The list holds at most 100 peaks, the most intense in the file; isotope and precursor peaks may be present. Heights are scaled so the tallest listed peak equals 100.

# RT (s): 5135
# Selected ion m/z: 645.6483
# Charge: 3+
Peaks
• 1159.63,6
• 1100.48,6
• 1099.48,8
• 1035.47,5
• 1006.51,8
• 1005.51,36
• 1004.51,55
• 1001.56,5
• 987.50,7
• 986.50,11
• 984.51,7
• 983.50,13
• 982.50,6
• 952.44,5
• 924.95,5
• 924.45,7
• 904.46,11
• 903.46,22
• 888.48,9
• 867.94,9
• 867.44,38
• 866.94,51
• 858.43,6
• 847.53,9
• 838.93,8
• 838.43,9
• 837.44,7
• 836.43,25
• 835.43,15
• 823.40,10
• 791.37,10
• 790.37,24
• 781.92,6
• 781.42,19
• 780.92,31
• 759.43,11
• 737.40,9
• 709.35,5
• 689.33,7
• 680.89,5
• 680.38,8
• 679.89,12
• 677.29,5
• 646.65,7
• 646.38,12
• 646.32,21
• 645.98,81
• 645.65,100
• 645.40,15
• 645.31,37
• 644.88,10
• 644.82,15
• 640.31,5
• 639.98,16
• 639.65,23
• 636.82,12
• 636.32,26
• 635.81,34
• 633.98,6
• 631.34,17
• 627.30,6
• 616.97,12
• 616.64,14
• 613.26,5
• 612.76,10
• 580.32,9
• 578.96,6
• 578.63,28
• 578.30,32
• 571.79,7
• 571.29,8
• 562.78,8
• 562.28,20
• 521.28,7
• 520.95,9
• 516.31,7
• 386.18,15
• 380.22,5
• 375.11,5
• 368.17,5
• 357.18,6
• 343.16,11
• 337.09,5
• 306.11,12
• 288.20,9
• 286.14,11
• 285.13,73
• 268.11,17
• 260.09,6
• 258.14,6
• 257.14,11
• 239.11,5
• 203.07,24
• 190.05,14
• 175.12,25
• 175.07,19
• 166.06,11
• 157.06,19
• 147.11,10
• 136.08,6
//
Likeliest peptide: SDGDSDAKSALEKDELVR, 99%
Molecular formula: C78H131N23O34
Precursor mass error: +0.1 ppm
Matched intensity: 47%
Bonds covered: 13 of 17
Taxon: Drosophila melanogaster
Residues the ladder does not order: A7-K8, S9-A10, E15-V17
Assigned peaks:
645.65  precursor^3
645.98  precursor^3 13C
866.94  y16^2
867.44  y16^2 13C
578.30  y16^3
780.92  y14^2
578.63  y16^3 13C
175.12  y1
203.07  b2
639.65  precursor-H2O^3
646.32  precursor^3 13C2
781.42  y14^2 13C
175.07  a2
631.34  y5
639.98  precursor-H2O^3 13C
616.64  y17^3
679.89  y12^2
616.97  y17^3 13C
759.43  y6
580.32  y10^2
737.40  y13^2
888.48  y7
838.43  y15^2
867.94  y16^2 13C2
680.38  y12^2 13C
838.93  y15^2 13C
516.31  y4
646.65  precursor^3 13C3
924.45  y17^2
578.96  y16^3 13C2
1159.63  y10
781.92  y14^2 13C2
858.43  y16-NH3^2
260.09  b3
640.31  precursor-H2O^3 13C2
1001.56  y8
375.11  b4
924.95  y17^2 13C
680.89  y12^2 13C2
380.22  y6^2
Probably mixed in: FHTITTSYYR [z=2] - b2 285.13, b3 386.18, y5 689.33, y6 790.37, y7 903.46, y8 1004.51

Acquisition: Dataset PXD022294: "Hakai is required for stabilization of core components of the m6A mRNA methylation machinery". The sample comes from Drosophila melanogaster. Sample details: strain: S2R+; material: cells; genotype: control knockdown (lacZ dsRNA). Peptides were produced with trypsin as the protease. Setup: Q Exactive Plus, HCD.